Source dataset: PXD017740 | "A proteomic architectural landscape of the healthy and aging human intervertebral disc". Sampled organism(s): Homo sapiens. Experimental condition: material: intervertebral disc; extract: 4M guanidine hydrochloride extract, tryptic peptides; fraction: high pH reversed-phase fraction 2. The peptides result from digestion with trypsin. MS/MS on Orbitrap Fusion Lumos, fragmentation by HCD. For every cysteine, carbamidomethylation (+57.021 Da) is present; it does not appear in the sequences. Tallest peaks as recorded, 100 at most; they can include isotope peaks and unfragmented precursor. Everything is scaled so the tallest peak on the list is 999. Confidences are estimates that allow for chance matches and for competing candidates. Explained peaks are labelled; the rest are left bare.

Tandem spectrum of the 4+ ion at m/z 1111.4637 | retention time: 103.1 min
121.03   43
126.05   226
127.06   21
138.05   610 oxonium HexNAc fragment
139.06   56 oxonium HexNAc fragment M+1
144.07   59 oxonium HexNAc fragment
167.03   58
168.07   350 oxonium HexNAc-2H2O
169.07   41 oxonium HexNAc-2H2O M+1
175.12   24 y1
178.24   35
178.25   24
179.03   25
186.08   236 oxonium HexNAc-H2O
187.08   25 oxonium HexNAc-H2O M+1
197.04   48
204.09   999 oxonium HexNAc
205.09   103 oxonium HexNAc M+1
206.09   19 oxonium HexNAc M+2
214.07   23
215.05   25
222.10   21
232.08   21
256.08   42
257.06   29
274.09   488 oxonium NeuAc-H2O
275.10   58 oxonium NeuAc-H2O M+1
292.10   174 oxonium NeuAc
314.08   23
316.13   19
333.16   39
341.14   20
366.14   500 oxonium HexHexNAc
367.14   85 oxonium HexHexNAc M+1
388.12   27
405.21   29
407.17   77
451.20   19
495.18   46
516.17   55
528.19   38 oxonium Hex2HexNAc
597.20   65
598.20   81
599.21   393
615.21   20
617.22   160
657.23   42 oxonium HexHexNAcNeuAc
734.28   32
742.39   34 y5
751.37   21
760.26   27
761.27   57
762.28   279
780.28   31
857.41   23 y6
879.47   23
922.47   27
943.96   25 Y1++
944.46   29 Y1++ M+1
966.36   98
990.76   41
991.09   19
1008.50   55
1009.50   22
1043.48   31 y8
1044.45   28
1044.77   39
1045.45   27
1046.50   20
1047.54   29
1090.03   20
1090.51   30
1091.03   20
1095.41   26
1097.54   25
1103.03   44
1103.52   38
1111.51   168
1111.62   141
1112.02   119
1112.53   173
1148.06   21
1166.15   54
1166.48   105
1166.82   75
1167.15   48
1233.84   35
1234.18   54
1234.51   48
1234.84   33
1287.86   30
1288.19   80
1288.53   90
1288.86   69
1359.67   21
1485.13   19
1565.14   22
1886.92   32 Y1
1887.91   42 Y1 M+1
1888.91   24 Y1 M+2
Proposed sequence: LANLTQGEDQYYLR with an N-glycan of about 2758 Da, composition not settled, taking the precursor as the M+1 isotope peak [probable, 90%]